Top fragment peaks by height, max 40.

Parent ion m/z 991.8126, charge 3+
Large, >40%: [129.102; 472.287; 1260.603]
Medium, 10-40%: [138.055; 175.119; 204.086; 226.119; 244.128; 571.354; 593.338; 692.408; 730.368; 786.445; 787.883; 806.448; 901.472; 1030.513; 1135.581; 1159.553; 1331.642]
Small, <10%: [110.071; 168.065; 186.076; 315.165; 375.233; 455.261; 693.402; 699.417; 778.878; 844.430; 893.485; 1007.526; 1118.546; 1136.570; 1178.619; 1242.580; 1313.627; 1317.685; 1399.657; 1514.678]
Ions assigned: 472.287 y4 | 1260.603 y11 | 1030.513 y9 | 1331.642 y12 | 786.445 y7 | 1159.553 y10 | 901.472 y8 | 787.883 y14 2+ | 692.408 b6 | 244.128 internal-DK | 571.354 y5 | 1135.581 b10 | 730.368 y13 2+ | 175.119 y1 | 806.448 b7 | 593.338 b5 | 699.417 y6 | 844.430 y15 2+ | 1313.627 y12-H2O | 1007.526 b9 | 778.878 y14-H2O 2+ | 1242.580 y11-H2O | 893.485 b8 | 455.261 y4-NH3 | 315.165 internal-DKA | 1118.546 b10-NH3 | 1514.678 b13 | 1399.657 b12 | 110.071 Imm-H | 375.233 y3
Potential peptides:
#1 LTLQHVNSNQC(triox)LDKATEEDSQVPSIR	highly likely, 90%
PTMs: trioxidation on C11; Taxon: Mus musculus; Measured neutral mass: 2972.416 Da; Residues whose order the peaks leave open: L1-H5, S24-I25

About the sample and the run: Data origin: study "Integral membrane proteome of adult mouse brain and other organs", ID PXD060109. The sample under study is from Mus musculus. Conditions of this sample: genotype: wild type; material: intestine; extract: integral membrane fraction (carbonate-extracted); time: adult. Digestion enzyme: trypsin.